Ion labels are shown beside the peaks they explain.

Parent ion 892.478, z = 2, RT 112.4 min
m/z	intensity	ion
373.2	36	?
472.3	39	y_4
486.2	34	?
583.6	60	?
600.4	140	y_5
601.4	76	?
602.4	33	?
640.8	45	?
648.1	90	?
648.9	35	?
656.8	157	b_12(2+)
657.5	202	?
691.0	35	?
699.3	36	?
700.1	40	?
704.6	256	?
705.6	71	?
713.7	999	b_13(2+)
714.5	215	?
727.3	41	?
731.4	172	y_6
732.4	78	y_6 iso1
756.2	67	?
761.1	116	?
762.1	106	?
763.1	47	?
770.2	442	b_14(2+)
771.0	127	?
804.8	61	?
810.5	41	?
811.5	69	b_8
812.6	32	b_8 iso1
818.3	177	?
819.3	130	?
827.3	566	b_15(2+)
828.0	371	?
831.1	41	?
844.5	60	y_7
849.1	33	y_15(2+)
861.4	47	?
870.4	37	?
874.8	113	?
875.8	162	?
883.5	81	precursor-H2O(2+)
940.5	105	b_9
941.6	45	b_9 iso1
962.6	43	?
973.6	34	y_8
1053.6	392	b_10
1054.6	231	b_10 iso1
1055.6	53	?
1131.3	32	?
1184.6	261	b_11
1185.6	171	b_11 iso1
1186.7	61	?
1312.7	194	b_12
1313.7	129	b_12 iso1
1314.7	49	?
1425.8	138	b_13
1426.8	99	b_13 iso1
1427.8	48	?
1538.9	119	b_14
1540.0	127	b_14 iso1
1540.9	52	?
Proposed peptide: SLIAGHMTEIMQLLNL
Posterior probability: 0.99
Modified residues: none; Monoisotopic mass: 1782.9372 Da; Share of listed intensity explained: 60%; Backbone bonds with an ion: 9 of 15; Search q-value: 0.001; Termini: one end was not made by the enzyme; Residues whose order the peaks leave open: L2-T8

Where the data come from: Digestion protease: trypsin. MS2 spectra: CID, acquired on LTQ Orbitrap Elite. Fragment tolerance: 0.5 m/z.